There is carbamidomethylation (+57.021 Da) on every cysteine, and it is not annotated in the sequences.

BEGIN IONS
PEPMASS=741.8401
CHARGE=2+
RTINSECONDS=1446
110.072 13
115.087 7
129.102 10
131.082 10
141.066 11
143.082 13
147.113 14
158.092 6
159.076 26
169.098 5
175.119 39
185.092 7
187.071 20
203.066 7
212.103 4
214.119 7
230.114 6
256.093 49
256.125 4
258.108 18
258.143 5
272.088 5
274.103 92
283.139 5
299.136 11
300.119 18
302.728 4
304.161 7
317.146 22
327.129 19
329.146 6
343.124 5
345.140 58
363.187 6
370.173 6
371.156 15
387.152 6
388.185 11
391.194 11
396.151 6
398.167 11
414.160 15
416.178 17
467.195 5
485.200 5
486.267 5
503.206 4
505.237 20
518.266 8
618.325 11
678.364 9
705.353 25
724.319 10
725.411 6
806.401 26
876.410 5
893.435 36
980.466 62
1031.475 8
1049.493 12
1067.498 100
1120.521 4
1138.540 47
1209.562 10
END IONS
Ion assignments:
- 175.119: y1
- 304.161: y2
- 391.194: y3
- 505.237: y4
- 618.325: y5
- 705.353: y6
- 806.401: y7
- 893.435: y8
- 980.466: y9
- 1067.498: y10
- 1138.540: y11
- 1209.562: y12
- 159.076: b2
- 274.103: b3
- 345.140: b4
- 416.178: b5
- 503.206: b6
- 158.092: y1-NH3
- 876.410: y8-NH3
- 1049.493: y10-H2O
- 1120.521: y11-H2O
- 141.066: b2-H2O
- 256.093: b3-H2O
- 327.129: b4-H2O
- 398.167: b5-H2O
- 485.200: b6-H2O
- 131.082: a2
- 317.146: a4
- 388.185: a5
- 115.087: AA-CO internal
- 143.082: AA internal
- 187.071: DA internal
- 203.066: SD internal
- 212.103: AAS-H2O internal
- 230.114: AAS internal
- 258.108: DAA internal
Call: ASDAASSSTSINSER
Certainty: 99%
Molecular formula: C56H95N19O28
Theoretical neutral mass: 1481.6594 Da
Error: +4.2 ppm
Bonds covered: 13 of 14
From protein: Protein CLASP-2 (cls-2, P32744)
Species: Caenorhabditis elegans
Neutral mass: 1481.666 Da
Order not shown by the fragments: A1-S2

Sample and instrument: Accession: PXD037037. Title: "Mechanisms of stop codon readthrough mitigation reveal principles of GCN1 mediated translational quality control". Species listed for the study: Caenorhabditis elegans and Homo sapiens. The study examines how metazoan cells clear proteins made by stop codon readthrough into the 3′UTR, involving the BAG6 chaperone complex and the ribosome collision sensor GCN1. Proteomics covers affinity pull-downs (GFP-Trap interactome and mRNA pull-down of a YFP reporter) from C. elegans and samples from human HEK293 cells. Enzyme: trypsin. Instrument: Q Exactive HF (fragmentation by HCD).